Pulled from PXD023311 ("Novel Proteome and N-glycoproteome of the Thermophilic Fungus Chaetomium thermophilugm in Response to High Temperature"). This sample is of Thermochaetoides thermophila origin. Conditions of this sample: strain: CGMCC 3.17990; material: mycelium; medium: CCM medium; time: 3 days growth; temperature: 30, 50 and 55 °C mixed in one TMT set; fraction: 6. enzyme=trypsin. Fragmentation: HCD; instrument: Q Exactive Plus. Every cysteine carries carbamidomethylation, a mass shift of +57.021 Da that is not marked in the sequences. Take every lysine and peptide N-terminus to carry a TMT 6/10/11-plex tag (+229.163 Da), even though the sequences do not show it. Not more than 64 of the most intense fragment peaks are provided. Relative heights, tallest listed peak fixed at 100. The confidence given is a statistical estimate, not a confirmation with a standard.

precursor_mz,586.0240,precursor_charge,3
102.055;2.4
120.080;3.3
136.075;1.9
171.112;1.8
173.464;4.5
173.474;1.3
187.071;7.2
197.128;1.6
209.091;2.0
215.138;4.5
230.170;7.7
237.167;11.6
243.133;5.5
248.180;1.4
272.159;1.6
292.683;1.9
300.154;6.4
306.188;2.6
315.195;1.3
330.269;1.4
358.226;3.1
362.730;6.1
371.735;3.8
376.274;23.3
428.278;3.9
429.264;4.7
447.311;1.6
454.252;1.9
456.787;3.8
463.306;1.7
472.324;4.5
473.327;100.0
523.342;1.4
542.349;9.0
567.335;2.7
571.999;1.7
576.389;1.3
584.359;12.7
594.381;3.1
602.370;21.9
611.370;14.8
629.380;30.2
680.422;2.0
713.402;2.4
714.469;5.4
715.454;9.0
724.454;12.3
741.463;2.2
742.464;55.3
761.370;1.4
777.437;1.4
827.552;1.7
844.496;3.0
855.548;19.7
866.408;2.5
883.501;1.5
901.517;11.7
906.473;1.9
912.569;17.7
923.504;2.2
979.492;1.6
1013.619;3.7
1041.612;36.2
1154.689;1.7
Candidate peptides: {"QALSLIGEIEPK": "confident, 99%"}
Modifications: only the fixed ones; Elemental formula: C74[13C]8H140N16[15N]2O23; Precursor mass error: -2.6 ppm; Intensity explained: 85%; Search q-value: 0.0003; Protein: Pentafunctional AROM polypeptide (CTHT_0008860, G0S061); Location: 1280-1291; Observed mass: 1755.050 Da
Labelled peaks: [(102.06, "immonium E"), (171.11, "internal IG"), (187.07, "internal GE"), (215.14, "internal EI-CO"), (230.17, "tag ion"), (237.17, "y2^2+"), (243.13, "internal EI"), (272.16, "internal ALS"), (292.68, "y3-H2O^2+"), (300.15, "internal IGE"), (358.23, "b1"), (376.27, "y1"), (429.26, "b2"), (473.33, "y2"), (542.35, "b3"), (584.36, "y3-H2O"), (602.37, "y3"), (611.37, "b4-H2O"), (629.38, "b4"), (714.47, "a5"), (715.45, "y4"), (724.45, "b5-H2O"), (742.46, "b5"), (827.55, "a6"), (844.50, "y5"), (855.55, "b6"), (883.50, "y6-H2O"), (901.52, "y6"), (912.57, "b7"), (1013.62, "a8"), (1041.61, "b8"), (1154.69, "b9")]